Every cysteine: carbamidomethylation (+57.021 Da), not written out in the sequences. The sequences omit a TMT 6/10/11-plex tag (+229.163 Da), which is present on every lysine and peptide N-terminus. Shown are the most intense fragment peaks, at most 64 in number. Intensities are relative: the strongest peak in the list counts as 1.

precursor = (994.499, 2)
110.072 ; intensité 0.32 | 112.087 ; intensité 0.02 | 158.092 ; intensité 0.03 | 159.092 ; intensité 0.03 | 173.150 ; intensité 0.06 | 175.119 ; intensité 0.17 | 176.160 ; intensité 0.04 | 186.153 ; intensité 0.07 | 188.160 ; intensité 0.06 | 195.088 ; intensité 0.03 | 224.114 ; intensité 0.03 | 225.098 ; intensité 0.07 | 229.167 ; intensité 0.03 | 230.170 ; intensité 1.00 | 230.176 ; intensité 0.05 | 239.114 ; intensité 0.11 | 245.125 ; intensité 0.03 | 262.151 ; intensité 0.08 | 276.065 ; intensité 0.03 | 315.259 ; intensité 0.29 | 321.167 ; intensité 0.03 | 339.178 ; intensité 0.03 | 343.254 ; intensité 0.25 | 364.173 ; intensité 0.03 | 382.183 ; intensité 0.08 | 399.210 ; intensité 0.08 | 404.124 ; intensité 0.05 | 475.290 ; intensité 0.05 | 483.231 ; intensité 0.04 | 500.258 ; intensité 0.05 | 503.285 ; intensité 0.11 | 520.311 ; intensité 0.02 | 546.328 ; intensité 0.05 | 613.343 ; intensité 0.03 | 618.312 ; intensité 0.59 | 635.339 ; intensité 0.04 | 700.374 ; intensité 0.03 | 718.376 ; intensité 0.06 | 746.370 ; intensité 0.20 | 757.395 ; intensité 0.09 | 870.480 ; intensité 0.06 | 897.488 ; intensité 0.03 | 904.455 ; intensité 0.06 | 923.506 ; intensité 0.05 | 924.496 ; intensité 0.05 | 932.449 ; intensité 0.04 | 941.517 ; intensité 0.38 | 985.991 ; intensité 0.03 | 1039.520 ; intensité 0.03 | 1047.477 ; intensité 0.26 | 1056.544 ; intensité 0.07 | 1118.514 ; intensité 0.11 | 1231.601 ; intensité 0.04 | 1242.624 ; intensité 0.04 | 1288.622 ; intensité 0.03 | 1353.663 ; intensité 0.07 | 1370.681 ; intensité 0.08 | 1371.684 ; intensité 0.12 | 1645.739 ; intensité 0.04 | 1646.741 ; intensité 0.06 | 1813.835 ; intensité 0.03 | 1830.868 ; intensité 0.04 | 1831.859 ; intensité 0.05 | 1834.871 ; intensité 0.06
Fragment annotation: 175.119 y1 +R, 262.151 y2 +S, 399.210 y3 +H, 500.258 y4 +T, 613.343 y5 +L, 700.374 y6 +S, 757.395 y7 +G, 870.480 y8 +L, 941.517 y9 +A, 1056.544 y10 +D, 1242.624 y11 +W, 1370.681 y12 +Q, 1645.739 y14 +CD, 343.254 b1 +I, 503.285 b2 +C, 618.312 b3 +D, 746.370 b4 +Q, 932.449 b5 +W, 1047.477 b6 +D, 1118.514 b7 +A, 1231.601 b8 +L, 1288.622 b9 +G, 158.092 y1-NH3, 245.125 y2-NH3, 382.183 y3-NH3, 483.231 y4-NH3, 923.506 y9-H2O, 924.496 y9-NH3, 1039.520 y10-NH3, 1353.663 y12-NH3, 315.259 a1, 475.290 a2, 718.376 a4, 904.455 a5, 985.991 parent-NH3²⁺, 225.098 internal-HS, 239.114 internal-TH, 276.065 internal-CD, 404.124 internal-CDQ, 110.072 Imm-H, 112.087 Imm-R-NH3, 159.092 Imm-W, 230.170 tag ion, 1371.684 y12+i, 1646.741 y14+i
Top hit: ICDQWDALGSLTHSR
Certainty: 0.99
Other candidates: -
Modifications: only the fixed ones; Monoisotopic mass: 1986.9784 Da; Intensity explained: 87%; Backbone bonds with an ion: 14 of 14; Protein match: Alpha-actinin-4 (ACTN4, O43707); Residues: 498-512; Protein's organism: Homo sapiens

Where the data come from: The material is from Homo sapiens. Sample conditions: run type: fraction series; material: cells; fraction: 7. The peptides come from proteins digested with trypsin. Peptides were fragmented with HCD and the spectra were recorded on Q Exactive HF.